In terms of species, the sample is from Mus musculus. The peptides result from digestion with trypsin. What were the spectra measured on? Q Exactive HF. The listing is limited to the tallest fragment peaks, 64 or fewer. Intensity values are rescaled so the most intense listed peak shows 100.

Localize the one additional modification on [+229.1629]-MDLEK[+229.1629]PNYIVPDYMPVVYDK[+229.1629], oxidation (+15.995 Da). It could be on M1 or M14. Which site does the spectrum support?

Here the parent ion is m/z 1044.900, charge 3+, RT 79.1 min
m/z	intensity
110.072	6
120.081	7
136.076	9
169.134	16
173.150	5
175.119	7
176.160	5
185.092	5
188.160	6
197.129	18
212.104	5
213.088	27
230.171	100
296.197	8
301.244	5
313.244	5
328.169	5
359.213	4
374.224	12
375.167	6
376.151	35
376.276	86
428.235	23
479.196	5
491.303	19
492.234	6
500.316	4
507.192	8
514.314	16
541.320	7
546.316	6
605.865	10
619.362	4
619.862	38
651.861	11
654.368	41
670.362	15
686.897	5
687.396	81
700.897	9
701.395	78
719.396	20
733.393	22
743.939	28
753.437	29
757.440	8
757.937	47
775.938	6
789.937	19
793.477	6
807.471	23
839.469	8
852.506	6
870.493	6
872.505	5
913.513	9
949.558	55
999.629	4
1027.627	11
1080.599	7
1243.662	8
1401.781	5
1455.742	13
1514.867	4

Modification at M1 explains b8²⁺ at 733.393, b9²⁺ at 789.937 and y10 at 1455.742; modification at M14 does not. The peptide is [+229.1629]-M[+15.9949]DLEK[+229.1629]PNYIVPDYMPVVYDK[+229.1629]; the site is M1.

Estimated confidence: 99%
Ions assigned:
  376.276 y1
  491.303 y2
  654.368 y3
  753.437 y4
  852.506 y5
  949.558 y6
  1080.599 y7
  1243.662 y8
  1455.742 y10
  492.234 b2
  546.316 b5²⁺
  651.861 b7²⁺
  733.393 b8²⁺
  789.937 b9²⁺
  839.469 b10²⁺
  428.235 b2-CH4SO
  541.320 b3-CH4SO
  670.362 b4-CH4SO
  1027.627 b5-CH4SO
  1401.781 b8-CH4SO
  1514.867 b9-CH4SO
  296.197 int(PVV)
  328.169 int(MPV)
  375.167 int(PNY)
  376.151 int(PDY)
  507.192 int(PDYM)
  136.076 immonium Y
  230.171 intact tag